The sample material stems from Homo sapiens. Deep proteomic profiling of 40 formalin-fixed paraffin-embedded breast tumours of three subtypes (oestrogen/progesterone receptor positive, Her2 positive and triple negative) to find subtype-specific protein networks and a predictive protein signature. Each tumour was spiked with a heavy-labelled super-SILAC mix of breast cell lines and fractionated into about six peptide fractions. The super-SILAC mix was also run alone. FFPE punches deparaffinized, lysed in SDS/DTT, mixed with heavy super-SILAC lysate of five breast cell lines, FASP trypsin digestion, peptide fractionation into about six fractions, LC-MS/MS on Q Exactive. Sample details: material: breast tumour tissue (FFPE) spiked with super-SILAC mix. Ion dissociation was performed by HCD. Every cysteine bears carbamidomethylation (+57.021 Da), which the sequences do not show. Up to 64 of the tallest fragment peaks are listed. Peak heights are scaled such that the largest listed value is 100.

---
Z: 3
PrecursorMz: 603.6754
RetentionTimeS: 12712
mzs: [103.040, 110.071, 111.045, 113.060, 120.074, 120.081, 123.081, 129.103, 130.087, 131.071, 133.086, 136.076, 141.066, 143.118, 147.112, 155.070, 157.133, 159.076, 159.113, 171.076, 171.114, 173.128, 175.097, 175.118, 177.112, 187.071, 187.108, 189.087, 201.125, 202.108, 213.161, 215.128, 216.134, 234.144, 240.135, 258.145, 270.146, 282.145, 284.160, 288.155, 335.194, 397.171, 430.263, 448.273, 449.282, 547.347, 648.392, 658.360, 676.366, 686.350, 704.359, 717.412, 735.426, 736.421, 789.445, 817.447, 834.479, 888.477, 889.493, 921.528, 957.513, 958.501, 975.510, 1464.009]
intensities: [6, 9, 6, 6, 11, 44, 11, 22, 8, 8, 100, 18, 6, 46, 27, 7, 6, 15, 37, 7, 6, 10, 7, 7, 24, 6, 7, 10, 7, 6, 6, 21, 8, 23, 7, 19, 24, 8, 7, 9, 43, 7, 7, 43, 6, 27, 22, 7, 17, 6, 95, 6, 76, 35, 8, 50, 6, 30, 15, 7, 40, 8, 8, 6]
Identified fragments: 147.112 [y1]; 234.144 [y2]; 335.194 [y3]; 448.273 [y4]; 547.347 [y5]; 648.392 [y6]; 735.426 [y7]; 834.479 [y8]; 921.528 [y9]; 704.359 [b6]; 817.447 [b7]; 888.477 [b8]; 975.510 [b9]; 129.103 [y1-H2O]; 130.087 [y1-NH3]; 216.134 [y2-H2O]; 430.263 [y4-H2O]; 717.412 [y7-H2O]; 270.146 [b5-H2O++]; 686.350 [b6-H2O]; 957.513 [b9-H2O]; 958.501 [b9-NH3]; 676.366 [a6]; 789.445 [a7]; 141.066 [internal-AS-H2O]; 159.076 [internal-AS]; 159.113 [internal-SV-CO]; 171.076 [internal-ST-H2O]; 173.128 [internal-SL-CO]; 187.108 [internal-SV]; 189.087 [internal-ST]; 201.125 [internal-SL]; 213.161 [internal-VL]; 240.135 [internal-ASV-H2O]; 258.145 [internal-ASV]; 288.155 [internal-VST]; 120.081 [F immonium]
Possible sequences: {"(+42.01)-ASLDKFLASVSTVLTSK": "98%"}
PTMs: acetylation on the N-terminus
Elemental formula: C81H137N19O27
Calculated monoisotopic mass: 1807.9931 Da
Matched intensity: 66%
Bonds covered: 11 of 16
From protein: Hemoglobin subunit alpha (HBA1, P69905)
Taxon: Homo sapiens
Observed mass: 1808.004 Da
Order taken from the database: A1-F6